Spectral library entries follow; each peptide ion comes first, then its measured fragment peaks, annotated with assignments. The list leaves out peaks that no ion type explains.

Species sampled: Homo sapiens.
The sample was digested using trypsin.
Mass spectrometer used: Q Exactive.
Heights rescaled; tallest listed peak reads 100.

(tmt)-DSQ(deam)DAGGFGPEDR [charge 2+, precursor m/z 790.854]
x=112.086, i=10, ann=imm. R-NH3
x=120.080, i=21, ann=imm. F
x=155.081, i=10, ann=internal GP
x=158.092, i=16, ann=y1-NH3
x=175.118, i=90, ann=y1
x=227.101, i=9, ann=internal PE
x=230.169, i=100, ann=cleaved tag
x=273.118, i=10, ann=y2-NH3
x=290.145, i=32, ann=y2
x=342.128, i=13, ann=internal PED
x=345.196, i=38, ann=b1
x=404.233, i=9, ann=a2
x=432.228, i=10, ann=b2
x=499.214, i=10, ann=y4-NH3
x=556.236, i=13, ann=y5-NH3
x=561.267, i=13, ann=b3
x=676.296, i=57, ann=b4
x=747.332, i=12, ann=b5
x=804.354, i=13, ann=b6
x=834.372, i=10, ann=y8
x=861.375, i=32, ann=b7
x=905.408, i=50, ann=y9
x=980.448, i=19, ann=a8
x=1008.443, i=13, ann=b8
x=1020.437, i=10, ann=y10
x=1065.467, i=13, ann=b9
x=1236.511, i=24, ann=y12
ID confidence: very strong

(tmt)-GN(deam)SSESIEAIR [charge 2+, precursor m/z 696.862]
x=158.092, i=23, ann=y1-NH3
x=175.119, i=85, ann=y1
x=201.086, i=9, ann=internal EA
x=230.170, i=90, ann=cleaved tag
x=259.196, i=9, ann=a1
x=271.176, i=11, ann=y2-NH3
x=287.191, i=17, ann=b1
x=359.239, i=31, ann=y3
x=402.218, i=100, ann=b2
x=688.397, i=18, ann=y6
x=705.323, i=24, ann=b5
x=774.342, i=25, ann=b6-H2O
x=792.355, i=44, ann=b6
x=877.442, i=9, ann=a7
x=905.439, i=14, ann=b7
x=973.492, i=10, ann=y9-H2O
x=991.502, i=84, ann=y9
x=1034.479, i=22, ann=b8
x=1105.523, i=8, ann=b9
x=1106.527, i=15, ann=y10
ID confidence: very strong